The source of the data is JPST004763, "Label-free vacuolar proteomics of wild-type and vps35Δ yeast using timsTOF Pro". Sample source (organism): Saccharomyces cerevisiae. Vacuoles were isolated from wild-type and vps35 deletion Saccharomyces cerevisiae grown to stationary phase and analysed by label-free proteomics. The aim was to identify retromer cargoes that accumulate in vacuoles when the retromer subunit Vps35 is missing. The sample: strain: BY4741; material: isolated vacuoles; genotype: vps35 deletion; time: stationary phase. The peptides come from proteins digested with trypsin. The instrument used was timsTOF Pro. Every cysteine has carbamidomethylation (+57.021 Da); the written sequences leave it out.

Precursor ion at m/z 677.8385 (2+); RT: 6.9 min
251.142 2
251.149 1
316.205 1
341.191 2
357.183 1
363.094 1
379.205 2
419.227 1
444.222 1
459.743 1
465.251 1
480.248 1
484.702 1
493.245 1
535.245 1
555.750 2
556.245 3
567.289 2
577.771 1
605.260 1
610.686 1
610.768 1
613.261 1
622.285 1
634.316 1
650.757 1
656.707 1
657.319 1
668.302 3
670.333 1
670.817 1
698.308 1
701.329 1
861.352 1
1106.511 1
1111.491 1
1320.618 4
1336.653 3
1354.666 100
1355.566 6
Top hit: HLQNIQDSQSGK
Est. probability: 90%
Calculated monoisotopic mass: 1353.6637 Da
Matched intensity: 64%
Bond coverage: 4 of 11
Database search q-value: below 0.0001
From protein: Axial budding pattern protein 2 (AXL2, P38928)
Residues: 745-756
Precursor neutral mass: 1353.662 Da
Residues the ladder does not order: H1-L2, I5-S8, Q9-K12
Fragment ions: p = 1354.666 | b3 = 379.205 | y4 = 419.227 | b4 = 493.245 | b2 = 251.149